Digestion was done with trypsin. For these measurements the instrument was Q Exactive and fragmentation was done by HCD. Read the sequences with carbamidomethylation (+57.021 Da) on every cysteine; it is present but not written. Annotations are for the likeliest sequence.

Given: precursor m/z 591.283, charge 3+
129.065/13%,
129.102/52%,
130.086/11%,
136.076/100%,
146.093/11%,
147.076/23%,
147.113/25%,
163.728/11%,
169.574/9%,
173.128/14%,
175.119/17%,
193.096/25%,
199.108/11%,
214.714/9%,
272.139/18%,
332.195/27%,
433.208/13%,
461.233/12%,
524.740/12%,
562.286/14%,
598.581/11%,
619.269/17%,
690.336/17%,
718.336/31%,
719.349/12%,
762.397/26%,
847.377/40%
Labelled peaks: 147.113: y1+ | 332.195: y3+ | 461.233: y4+ | 562.286: y5+ | 762.397: y7+ | 619.269: b5+ | 718.336: b6+ | 847.377: b7+ | 129.102: y1-H2O+ | 130.086: y1-NH3+ | 136.076: imm Y
What it could be:
  AMREMVEYSLTEGQK (near certain)
Molecular formula: C74H122N20O26S2; Calculated mass: 1770.8281 Da; Share of listed intensity explained: 61%; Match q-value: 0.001; Stretches of unproven order: A1-M5, S9-L10, G13-Q14